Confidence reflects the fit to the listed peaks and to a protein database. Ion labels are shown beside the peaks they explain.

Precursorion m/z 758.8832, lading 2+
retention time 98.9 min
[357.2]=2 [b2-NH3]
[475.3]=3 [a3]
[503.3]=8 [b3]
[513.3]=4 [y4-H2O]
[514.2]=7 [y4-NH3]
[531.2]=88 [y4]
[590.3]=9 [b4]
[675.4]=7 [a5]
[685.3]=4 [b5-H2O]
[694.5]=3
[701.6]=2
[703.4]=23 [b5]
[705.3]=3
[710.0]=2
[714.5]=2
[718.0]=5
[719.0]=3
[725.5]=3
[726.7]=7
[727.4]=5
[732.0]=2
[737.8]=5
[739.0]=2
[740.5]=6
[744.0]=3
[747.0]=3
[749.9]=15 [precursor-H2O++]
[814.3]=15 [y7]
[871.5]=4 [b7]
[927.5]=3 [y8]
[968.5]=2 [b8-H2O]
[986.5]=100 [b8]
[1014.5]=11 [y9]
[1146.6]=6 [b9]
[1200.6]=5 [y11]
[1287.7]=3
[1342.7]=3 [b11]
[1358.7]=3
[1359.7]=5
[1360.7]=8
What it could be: {"(tmt)-SGESLPADC(cam)PVR": "99%"}
Molecular formula: C60[13C]4H106N17[15N]O22S | Calculated mass: 1515.7554 Da | Share of listed intensity explained: 81% | Backbone bonds with an ion: 8 of 11 | Species: Rattus norvegicus | Precursor neutral mass: 1515.752 Da | Residues the ladder does not order: G2-E3, P6-A7, P10-V11

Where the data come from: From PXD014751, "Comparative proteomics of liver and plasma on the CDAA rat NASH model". The sample comes from Rattus norvegicus. Rats were fed a choline-deficient L-amino acid-defined (CDAA) diet with cholesterol to induce NASH or a choline-supplemented (CSAA) control diet, and liver and plasma were profiled by TMT proteomics at 12 weeks to find fibrosis-predictive plasma biomarkers. Healthy and diseased animals were distributed equally across TMT plexes, and the results were integrated with liver RNA-Seq and histology. Sample details: strain: Han Wistar (RjHan:WI); time: 12 weeks on diet; diet: CDAA and CSAA animals mixed in one TMT plex. Digestion protease: trypsin. Run on Orbitrap Fusion Lumos, fragmented with CID. Low-resolution MS/MS; allow 0.5 m/z on fragment masses.